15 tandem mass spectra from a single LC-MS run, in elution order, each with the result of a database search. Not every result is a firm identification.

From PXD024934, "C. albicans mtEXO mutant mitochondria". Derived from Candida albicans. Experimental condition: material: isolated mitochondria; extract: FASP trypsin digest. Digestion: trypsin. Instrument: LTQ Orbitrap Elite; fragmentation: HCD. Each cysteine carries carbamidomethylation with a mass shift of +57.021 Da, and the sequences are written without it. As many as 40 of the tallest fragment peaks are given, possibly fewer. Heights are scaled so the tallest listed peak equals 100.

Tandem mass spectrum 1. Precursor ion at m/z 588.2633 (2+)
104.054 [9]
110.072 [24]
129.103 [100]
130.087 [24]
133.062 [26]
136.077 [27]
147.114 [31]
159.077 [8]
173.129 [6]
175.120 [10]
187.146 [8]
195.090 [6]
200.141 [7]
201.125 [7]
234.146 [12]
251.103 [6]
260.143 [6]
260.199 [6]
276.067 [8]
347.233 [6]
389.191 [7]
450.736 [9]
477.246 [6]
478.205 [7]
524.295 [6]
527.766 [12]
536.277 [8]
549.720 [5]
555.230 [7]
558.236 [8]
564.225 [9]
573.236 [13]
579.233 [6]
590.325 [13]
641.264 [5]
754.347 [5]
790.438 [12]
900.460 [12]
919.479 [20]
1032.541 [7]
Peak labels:
imm. H 110.07
y1-H2O 129.10
y1-NH3 130.09
imm. Y 136.08
y1 147.11
y2 260.20
b2 276.07
y8²⁺ 450.74
internal PGHAD 478.21
y8 900.46
Interpretation: DCPGHADYIK (prob. 0.60); or anything else (prob. 0.40)
Precursor neutral mass: 1174.512 Da

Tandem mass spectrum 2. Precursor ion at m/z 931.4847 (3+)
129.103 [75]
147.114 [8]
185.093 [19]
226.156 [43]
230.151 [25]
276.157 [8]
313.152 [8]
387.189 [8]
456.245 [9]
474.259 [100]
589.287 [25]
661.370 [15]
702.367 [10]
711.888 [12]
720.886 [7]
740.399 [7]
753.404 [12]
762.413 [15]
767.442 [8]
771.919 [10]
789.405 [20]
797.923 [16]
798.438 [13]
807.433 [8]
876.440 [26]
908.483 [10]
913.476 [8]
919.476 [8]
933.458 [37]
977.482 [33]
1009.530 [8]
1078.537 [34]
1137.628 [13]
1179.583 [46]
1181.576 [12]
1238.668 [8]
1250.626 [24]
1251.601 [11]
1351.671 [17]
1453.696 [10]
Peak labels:
y1-H2O 129.10
y1 147.11
internal KP 226.16
b2 230.15
y2 276.16
internal PNT 313.15
y4-H2O 456.25
y4 474.26
y5 589.29
b13-H2O²⁺ 661.37
y6 702.37
b14-H2O²⁺ 711.89
b14²⁺ 720.89
b15-H2O²⁺ 762.41
b7 767.44
y7 789.41
b16-H2O²⁺ 797.92
y8 876.44
y9 977.48
y10 1078.54
b11 1137.63
y11 1179.58
b12 1238.67
y12 1250.63
y13 1351.67
Interpretation: TKPKPNTPTTATTTTATTTSSIDPTEK as its M+1 isotope (prob. 0.99)
Theoretical neutral mass: 2790.4135 Da | Intensity explained: 77% | Precursor neutral mass: 2791.432 Da (M+1 peak)

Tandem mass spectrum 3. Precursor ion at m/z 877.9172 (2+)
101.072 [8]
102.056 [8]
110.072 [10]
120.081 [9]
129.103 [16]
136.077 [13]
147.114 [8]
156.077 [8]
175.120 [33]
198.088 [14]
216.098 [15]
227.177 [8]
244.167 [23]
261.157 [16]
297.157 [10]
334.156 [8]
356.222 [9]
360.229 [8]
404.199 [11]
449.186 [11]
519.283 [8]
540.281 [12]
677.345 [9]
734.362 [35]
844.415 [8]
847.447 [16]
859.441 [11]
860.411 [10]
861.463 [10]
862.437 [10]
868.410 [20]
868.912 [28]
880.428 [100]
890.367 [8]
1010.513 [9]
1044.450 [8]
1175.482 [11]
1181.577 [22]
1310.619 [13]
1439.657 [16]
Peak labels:
a1 101.07
imm. E 102.06
imm. H 110.07
imm. Y 136.08
y1 175.12
b2-H2O 198.09
b2 216.10
b3-H2O 297.16
y4 540.28
y5 677.35
y6 734.36
y7 847.45
precursor-H2O²⁺ 868.41
precursor-H2O²⁺ M+1 868.91
y8 1010.51
y10 1181.58
y11 1310.62
y12 1439.66
Interpretation: QSVEEGNYIGHTYTR as its M+1 isotope (prob. 0.99)
Theoretical neutral mass: 1752.8067 Da | Intensity explained: 48% | Precursor neutral mass: 1753.820 Da (M+1 peak)

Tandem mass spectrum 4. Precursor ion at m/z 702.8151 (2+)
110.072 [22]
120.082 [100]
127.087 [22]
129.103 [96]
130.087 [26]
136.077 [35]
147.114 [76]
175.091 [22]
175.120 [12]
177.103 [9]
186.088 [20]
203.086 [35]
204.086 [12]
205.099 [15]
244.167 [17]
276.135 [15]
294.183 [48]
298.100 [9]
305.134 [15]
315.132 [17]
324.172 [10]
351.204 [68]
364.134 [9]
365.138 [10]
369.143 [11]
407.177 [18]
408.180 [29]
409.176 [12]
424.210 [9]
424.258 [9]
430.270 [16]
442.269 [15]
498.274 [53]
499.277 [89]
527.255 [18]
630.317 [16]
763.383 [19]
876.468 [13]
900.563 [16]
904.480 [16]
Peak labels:
imm. H 110.07
y1 175.12
y7 763.38
y8 876.47
Interpretation: CACHLATGDMLR (prob. 0.60); or anything else (prob. 0.40)
Precursor neutral mass: 1403.616 Da

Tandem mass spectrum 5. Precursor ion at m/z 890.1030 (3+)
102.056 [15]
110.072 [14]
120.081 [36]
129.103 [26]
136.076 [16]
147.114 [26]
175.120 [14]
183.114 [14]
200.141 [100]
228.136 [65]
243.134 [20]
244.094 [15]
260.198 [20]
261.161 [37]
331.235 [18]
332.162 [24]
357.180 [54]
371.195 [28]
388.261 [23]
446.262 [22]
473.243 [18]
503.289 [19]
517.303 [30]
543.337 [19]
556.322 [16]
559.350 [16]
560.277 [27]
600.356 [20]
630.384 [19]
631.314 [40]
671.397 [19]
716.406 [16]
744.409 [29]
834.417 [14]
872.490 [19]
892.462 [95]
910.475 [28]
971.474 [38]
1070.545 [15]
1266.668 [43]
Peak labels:
imm. E 102.06
imm. H 110.07
imm. Y 136.08
y1 175.12
a2 200.14
b2 228.14
b3 357.18
internal IEQ 371.20
y5 556.32
y7 834.42
y8 971.47
y9 1070.55
y11 1266.67
Interpretation: NIEIEQNNTNETPVVHYDLNGPR as its M+2 isotope (prob. 0.70); or NIEIEQNNTN[+0.9840]ETPVVHYDLNGPR as its M+1 isotope (prob. 0.05); or NIEIEQNN[+0.9840]TNETPVVHYDLNGPR as its M+1 isotope (prob. 0.05); or NIEIEQN[+0.9840]NTNETPVVHYDLNGPR as its M+1 isotope (prob. 0.05)
Deamidation and a 13C precursor both add about 1 Da.
Precursor neutral mass: 2667.287 Da (M+2 peak)

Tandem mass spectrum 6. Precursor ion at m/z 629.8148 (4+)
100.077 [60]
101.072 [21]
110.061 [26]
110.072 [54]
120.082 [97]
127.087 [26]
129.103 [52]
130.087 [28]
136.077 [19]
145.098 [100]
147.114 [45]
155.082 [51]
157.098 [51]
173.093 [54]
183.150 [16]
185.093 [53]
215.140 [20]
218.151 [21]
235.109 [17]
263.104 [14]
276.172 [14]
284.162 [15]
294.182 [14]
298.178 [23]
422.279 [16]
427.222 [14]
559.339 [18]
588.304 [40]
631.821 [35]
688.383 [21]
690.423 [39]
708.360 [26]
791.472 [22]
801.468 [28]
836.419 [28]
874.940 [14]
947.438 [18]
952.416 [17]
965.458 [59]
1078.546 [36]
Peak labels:
imm. Q 101.07
imm. H 110.07
imm. F 120.08
y1-H2O 129.10
y1-NH3 130.09
a2 145.10
y1 147.11
b2-H2O 155.08
b2 173.09
y3 422.28
y4 559.34
y5 688.38
y6 801.47
y15²⁺ 874.94
Interpretation: ATAGDTHLGGQDFDTNLLEHFKK as its M+1 isotope (prob. 0.90)
Theoretical neutral mass: 2514.2139 Da | Intensity explained: 45% | Precursor neutral mass: 2515.230 Da (M+1 peak)

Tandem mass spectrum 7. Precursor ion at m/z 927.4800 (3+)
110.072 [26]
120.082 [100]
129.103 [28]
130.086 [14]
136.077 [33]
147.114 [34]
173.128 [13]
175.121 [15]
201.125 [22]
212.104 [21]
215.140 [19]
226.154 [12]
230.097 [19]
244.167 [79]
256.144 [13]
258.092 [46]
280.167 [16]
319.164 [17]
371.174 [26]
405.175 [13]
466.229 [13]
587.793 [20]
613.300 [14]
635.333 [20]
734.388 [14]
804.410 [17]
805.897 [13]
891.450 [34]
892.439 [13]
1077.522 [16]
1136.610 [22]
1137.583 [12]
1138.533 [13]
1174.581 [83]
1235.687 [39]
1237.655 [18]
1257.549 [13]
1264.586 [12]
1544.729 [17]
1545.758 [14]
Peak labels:
imm. H 110.07
y1-H2O 129.10
y1-NH3 130.09
y1 147.11
a2 173.13
b2 201.13
internal PCI 371.17
y11²⁺ 587.79
y12-H2O²⁺ 635.33
y8 804.41
y9 891.45
y10 1077.52
b11 1136.61
y11 1174.58
b12 1235.69
y23-H2O²⁺ 1237.66
y14 1544.73
Interpretation: ISSTIVAQHAQVPCIPWSGTGVDEVK as its M+1 isotope (prob. 0.90)
Theoretical neutral mass: 2778.4011 Da | Intensity explained: 46% | Precursor neutral mass: 2779.418 Da (M+1 peak)

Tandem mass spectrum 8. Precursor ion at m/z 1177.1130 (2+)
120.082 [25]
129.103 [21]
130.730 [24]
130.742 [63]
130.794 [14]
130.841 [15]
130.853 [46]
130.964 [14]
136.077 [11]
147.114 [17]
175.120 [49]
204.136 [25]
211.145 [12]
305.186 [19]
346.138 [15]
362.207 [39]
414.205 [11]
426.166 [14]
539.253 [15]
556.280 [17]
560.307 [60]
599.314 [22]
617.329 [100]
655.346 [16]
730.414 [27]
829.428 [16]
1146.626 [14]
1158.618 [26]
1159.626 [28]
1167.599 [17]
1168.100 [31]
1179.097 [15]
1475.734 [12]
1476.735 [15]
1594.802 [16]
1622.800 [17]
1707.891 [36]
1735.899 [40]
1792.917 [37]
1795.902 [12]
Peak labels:
imm. F 120.08
y1-H2O 129.10
y1 147.11
y2 204.14
internal PI 211.15
y3 305.19
y4 362.21
y6 560.31
b12²⁺ 599.31
y7 617.33
y8 730.41
b8 829.43
precursor-H2O²⁺ 1167.60
precursor-NH3²⁺ 1168.10
b14 1475.73
b14 M+1 1476.74
b15 1622.80
a16 1707.89
b16 1735.90
b17 1792.92
Interpretation: AGLTSENRPIASFMFLGPTGTGK as its M+1 isotope (prob. 0.90)
Theoretical neutral mass: 2351.1944 Da | Intensity explained: 57% | Precursor neutral mass: 2352.211 Da (M+1 peak)

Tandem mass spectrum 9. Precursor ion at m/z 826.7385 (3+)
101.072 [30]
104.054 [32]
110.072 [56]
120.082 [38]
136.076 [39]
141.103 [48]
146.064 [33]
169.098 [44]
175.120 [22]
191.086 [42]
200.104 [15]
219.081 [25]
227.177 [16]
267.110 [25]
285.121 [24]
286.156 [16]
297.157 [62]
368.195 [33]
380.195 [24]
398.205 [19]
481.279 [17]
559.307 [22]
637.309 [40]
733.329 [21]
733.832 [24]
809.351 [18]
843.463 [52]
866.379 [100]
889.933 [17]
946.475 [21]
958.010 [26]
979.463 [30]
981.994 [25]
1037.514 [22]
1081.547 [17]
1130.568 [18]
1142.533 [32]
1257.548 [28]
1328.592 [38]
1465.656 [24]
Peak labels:
imm. Q 101.07
imm. M 104.05
imm. H 110.07
imm. Y 136.08
internal PA-CO 141.10
internal PA 169.10
y1 175.12
a2 191.09
internal AQ 200.10
b2 219.08
internal LL 227.18
internal PAQ 297.16
internal PAQA 368.20
internal PAQAL 481.28
y5 637.31
y13²⁺ 733.33
y13²⁺ M+1 733.83
y7 809.35
y8 866.38
y16²⁺ 889.93
y17²⁺ 946.48
y9 979.46
y18²⁺ 981.99
y19-NH3²⁺ 1037.51
y20²⁺ 1081.55
y10 1142.53
y11 1257.55
y12 1328.59
y13 1465.66
Interpretation: MSPAQALLSLHADYIGGDNANYR as its M+1 isotope (prob. 0.99)
Theoretical neutral mass: 2476.1805 Da | Intensity explained: 76% | Precursor neutral mass: 2477.194 Da (M+1 peak)

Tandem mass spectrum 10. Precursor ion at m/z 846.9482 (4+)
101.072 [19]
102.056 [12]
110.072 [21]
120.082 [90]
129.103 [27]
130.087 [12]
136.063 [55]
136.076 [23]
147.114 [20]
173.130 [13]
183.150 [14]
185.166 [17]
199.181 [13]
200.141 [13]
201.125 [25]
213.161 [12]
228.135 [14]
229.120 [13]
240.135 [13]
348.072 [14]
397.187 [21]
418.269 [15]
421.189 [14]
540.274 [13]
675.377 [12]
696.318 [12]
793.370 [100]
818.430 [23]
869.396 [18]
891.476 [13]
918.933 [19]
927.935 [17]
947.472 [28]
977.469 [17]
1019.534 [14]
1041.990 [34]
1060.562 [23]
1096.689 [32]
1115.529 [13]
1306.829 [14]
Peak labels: -
Interpretation: no reliable match
Precursor neutral mass: 3383.764 Da

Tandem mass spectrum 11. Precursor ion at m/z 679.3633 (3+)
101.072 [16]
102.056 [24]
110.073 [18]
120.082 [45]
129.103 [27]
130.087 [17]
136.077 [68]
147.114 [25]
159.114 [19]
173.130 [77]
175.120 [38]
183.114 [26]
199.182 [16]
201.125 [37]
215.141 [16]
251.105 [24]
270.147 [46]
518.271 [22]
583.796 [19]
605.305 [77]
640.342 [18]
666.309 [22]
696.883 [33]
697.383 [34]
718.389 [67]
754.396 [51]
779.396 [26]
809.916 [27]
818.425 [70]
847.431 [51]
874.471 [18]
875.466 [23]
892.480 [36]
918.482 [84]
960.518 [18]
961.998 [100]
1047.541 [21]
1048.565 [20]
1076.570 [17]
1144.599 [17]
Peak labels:
imm. Q 101.07
imm. E 102.06
a2 173.13
y1 175.12
b2-H2O 183.11
b2 201.13
b3-H2O 270.15
y4 518.27
y5 605.31
b6 666.31
y6 718.39
y13²⁺ 754.40
b7 779.40
y14-NH3²⁺ 809.92
y14²⁺ 818.43
y7 847.43
b8-H2O 874.47
b8 892.48
y16²⁺ 918.48
y8 960.52
y17²⁺ 962.00
y9 1047.54
a10 1048.57
b10 1076.57
y10 1144.60
Interpretation: ISSIQDILPSLELSNQTR with a sodium ion in place of a proton (+21.982 Da) (unlocalised) (prob. 0.90)
Precursor neutral mass: 2035.068 Da

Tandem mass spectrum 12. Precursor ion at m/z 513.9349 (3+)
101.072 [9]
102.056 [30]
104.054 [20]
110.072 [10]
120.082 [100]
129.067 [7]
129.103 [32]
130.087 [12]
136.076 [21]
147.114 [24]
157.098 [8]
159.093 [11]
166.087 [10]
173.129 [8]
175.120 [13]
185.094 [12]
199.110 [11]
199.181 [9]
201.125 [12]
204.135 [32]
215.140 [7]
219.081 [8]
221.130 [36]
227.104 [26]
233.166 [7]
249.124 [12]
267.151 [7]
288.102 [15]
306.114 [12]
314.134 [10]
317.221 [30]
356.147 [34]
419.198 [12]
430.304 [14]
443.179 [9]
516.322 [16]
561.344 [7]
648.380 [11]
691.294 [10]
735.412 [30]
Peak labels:
imm. E 102.06
imm. M 104.05
imm. F 120.08
y1-H2O 129.10
y1-NH3 130.09
y1 147.11
internal SP-CO 157.10
internal IS-CO 173.13
internal SP 185.09
internal PE-CO 199.11
internal IS 201.13
y2 204.14
internal SM 219.08
a2 221.13
internal PE 227.10
b2 249.12
internal SSM-H2O 288.10
internal SSM 306.11
internal SPE 314.13
y3 317.22
internal PEE 356.15
internal ISSM 419.20
y4 430.30
internal SPEE 443.18
y5 561.34
y6 648.38
b6 691.29
y7 735.41
Interpretation: TFSPEEISSMILGK as its M+1 isotope (prob. 0.99)
Theoretical neutral mass: 1537.7698 Da | Intensity explained: 82% | Precursor neutral mass: 1538.783 Da (M+1 peak)

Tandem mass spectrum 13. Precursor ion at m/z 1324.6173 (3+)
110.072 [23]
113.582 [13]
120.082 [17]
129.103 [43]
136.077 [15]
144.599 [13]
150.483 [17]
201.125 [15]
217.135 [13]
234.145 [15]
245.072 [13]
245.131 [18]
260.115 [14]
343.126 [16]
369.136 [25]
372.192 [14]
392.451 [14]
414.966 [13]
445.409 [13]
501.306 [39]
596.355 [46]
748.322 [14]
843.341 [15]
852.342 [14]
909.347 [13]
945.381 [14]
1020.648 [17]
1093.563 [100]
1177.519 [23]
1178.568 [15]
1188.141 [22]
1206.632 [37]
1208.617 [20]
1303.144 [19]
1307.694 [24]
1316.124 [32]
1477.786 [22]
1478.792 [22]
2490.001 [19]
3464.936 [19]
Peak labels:
imm. H 110.07
imm. F 120.08
y1-H2O 129.10
imm. Y 136.08
internal PF-CO 217.14
y2 234.15
internal PF 245.13
b3 369.14
y5 501.31
b8 748.32
b17-H2O²⁺ 843.34
b17²⁺ 852.34
b18-NH3²⁺ 909.35
y11 1093.56
y12 1206.63
y13 1307.69
y15 1477.79
y15 M+1 1478.79
Interpretation: HACPGPGACGGMYTANTMASASEVLGLTLPFSSSSPAVSK as its M+3 isotope (prob. 0.50); or HACPGPGACGGMYTAN[+0.9840]TMASASEVLGLTLPFSSSSPAVSK as its M+2 isotope (prob. 0.10); or anything else (prob. 0.40)
Deamidation and a 13C precursor both add about 1 Da.
Precursor neutral mass: 3970.830 Da (M+3 peak)

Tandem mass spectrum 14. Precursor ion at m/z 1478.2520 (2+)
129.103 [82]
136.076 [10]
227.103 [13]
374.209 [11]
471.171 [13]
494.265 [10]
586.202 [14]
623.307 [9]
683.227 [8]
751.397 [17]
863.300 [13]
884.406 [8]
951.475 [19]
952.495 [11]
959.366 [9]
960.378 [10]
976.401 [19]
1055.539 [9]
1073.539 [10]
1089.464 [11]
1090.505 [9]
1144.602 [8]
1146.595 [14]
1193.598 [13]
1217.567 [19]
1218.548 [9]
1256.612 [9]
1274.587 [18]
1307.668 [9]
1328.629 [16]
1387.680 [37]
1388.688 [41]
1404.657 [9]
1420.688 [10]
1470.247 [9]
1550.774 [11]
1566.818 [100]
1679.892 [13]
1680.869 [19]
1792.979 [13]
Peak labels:
y1-H2O 129.10
imm. Y 136.08
internal IPY 374.21
internal PEED 471.17
y4 494.27
internal PEEDD 586.20
y5 623.31
y6 751.40
b8 884.41
y8 951.48
y10 1193.60
b11 1274.59
b12 1387.68
b12 M+1 1388.69
y13 1566.82
y14 1679.89
y15 1792.98
Interpretation: AVKPEEDDNYLIPYILEAEKEAFEK as its M+2 isotope (prob. 0.90)
Theoretical neutral mass: 2952.4644 Da | Intensity explained: 62% | Precursor neutral mass: 2954.489 Da (M+2 peak)

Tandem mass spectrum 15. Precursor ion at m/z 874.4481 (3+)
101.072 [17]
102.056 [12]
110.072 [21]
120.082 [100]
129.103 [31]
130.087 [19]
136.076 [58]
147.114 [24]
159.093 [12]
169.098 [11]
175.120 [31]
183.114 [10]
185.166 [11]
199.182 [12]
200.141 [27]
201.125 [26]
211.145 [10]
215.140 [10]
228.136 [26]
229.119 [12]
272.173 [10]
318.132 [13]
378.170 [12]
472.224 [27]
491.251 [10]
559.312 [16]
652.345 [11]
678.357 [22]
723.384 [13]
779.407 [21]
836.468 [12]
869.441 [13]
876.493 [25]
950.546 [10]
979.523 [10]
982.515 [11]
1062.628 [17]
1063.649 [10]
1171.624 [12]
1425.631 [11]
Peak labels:
imm. F 120.08
y1 175.12
a2 200.14
b2 228.14
y6 678.36
y7 779.41
b9 869.44
y9 979.52
b10 982.52
y14 1425.63
Interpretation: NLIDAGIDGLIVCGGDGSLTGADLFR as its M+2 isotope (prob. 0.90)
Theoretical neutral mass: 2618.3010 Da | Intensity explained: 35% | Precursor neutral mass: 2620.322 Da (M+2 peak)